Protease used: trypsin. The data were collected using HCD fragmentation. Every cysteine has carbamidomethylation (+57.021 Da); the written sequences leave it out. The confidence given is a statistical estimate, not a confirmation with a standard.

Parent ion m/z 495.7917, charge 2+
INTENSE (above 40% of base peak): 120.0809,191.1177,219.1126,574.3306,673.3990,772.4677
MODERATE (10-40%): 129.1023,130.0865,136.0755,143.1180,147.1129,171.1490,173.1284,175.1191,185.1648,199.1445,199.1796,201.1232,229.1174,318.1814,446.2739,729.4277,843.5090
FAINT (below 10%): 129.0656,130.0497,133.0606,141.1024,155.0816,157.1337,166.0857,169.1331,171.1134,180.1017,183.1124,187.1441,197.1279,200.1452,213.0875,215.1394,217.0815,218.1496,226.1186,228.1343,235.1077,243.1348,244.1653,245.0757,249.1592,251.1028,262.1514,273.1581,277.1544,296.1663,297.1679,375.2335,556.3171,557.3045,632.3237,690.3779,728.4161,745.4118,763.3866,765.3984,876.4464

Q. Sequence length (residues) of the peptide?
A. Peptide length = 9 residues.

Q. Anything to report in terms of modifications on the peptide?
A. Modifications to report: none.

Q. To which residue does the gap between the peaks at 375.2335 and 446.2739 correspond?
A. That is a gap of 71.0404, so it matches alanine (A) (residue mass 71.0371).

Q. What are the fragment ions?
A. 120.0809 imm. F, 143.1180 AV-CO internal, 171.1134 AV internal, 171.1490 VV-CO internal, 173.1284 IS-CO internal, 175.1191 y1, 183.1124 IS-H2O internal, 191.1177 a2, 199.1445 VV internal, 201.1232 IS internal, 219.1126 b2, 228.1343 VQ internal, 262.1514 y2, 318.1814 b3, 375.2335 y3, 446.2739 y4, 556.3171 y5-H2O, 557.3045 y5-NH3, 574.3306 y5, 673.3990 y6, 729.4277 b7, 772.4677 y7, 843.5090 y8

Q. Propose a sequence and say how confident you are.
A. {"FAVVQAISR": "very high"}

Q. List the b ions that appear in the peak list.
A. b2, b3 and b7.

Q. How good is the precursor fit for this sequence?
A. Calculated m/z: 495.7902; error: +3.1 ppm.

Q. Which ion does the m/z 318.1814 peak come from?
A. Ion b3 is the peak at m/z 318.1814: the first 3 residues (FAV), charge 1+.